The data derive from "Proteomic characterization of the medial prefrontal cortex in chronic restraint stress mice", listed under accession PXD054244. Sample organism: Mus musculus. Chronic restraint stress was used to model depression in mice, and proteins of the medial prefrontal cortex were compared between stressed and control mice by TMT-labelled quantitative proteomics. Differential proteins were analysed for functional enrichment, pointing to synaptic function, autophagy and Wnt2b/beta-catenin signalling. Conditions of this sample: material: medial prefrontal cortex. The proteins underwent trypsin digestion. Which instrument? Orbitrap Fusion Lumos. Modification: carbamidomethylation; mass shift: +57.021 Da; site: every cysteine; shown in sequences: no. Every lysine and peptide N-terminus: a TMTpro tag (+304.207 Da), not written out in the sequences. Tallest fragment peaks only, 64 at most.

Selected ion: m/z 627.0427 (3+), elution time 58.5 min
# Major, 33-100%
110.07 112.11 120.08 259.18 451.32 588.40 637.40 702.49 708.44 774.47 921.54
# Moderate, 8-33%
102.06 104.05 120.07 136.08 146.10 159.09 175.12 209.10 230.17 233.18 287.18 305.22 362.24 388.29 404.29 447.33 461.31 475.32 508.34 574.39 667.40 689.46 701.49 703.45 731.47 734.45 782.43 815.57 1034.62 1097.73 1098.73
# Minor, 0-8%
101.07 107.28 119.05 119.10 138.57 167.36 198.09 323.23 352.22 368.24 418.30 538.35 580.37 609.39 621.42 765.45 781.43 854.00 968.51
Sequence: GVIEAFLHAWK - almost certain
Formula: C78[13C]14H141N17[15N]4O20; Calculated monoisotopic mass: 1878.1013 Da; Intensity explained: 42%; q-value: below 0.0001; Source protein: Endoplasmic reticulum mannosyl-oligosaccharide 1,2-alpha-mannosidase (Man1b1, A2AJ15); Location: 211-221; Protein's organism: Mus musculus; Neutral mass: 1878.106 Da
Assigned peaks: imm H = 110.07 | y1 = 451.32 | imm F = 120.08 | b5 = 774.47 | y2 = 637.40 | b6 = 921.54 | y3 = 708.44 | b2 = 461.31 | whole tag = 305.22 | b3 = 574.39 | imm W = 159.09 | b1 = 362.24 | imm E = 102.06 | b7 = 1034.62